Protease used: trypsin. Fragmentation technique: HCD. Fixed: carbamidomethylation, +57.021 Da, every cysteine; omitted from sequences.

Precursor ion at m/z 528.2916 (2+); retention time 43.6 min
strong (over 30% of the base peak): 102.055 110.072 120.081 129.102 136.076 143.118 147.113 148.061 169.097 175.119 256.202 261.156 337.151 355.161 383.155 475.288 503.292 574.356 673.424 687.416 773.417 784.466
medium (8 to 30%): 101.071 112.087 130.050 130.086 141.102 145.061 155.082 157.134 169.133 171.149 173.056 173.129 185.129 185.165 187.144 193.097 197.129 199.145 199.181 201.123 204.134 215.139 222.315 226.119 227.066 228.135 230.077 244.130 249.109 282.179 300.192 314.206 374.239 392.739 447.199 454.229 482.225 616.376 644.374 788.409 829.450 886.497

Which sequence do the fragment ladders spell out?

The neutral mass is 1054.569 Da for the 2+ precursor at m/z 528.2916.

y series | from C-terminus | start H2O + H+ (19.018):
y1 147.113: +128.095 = K
y2 261.156: +114.043 = N
y3 374.239: +113.083 = L/I
y4 475.288: +101.049 = T
y5 574.356: +99.068 = V
y6 673.424: +99.068 = V
Spacing between the final y ion and MH+: 382.15 = a gap, not read here

Start at 1.007 (a proton) and follow the b series from the N-terminus:
b 227.066: +226.059 = a gap, not read here
b 383.155: +156.089 = a gap that could be R, or G + V
b 482.225: +99.070 = V

Together the steps give <gap 226.059><gap 156.089>VVTLNK, with each open stretch written as its mass. Leu and Ile weigh the same, so both are written L.

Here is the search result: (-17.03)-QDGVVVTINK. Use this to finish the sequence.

226.059 = (-17.03)-QD (calculated 226.059)
156.089 = GV (calculated 156.090)
The peptide's calculated mass is 1054.566 Da.

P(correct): 99%
Ion assignments: 147.113: y1; 261.156: y2; 374.239: y3; 475.288: y4; 574.356: y5; 673.424: y6; 227.066: b2; 383.155: b4; 482.225: b5; 129.102: y1-H2O; 130.086: y1-NH3; 244.130: y2-NH3; 355.161: a4; 454.229: a5; 282.179: VVT-H2O internal; 300.192: VVT internal; 314.206: VTI internal; 101.071: immonium Q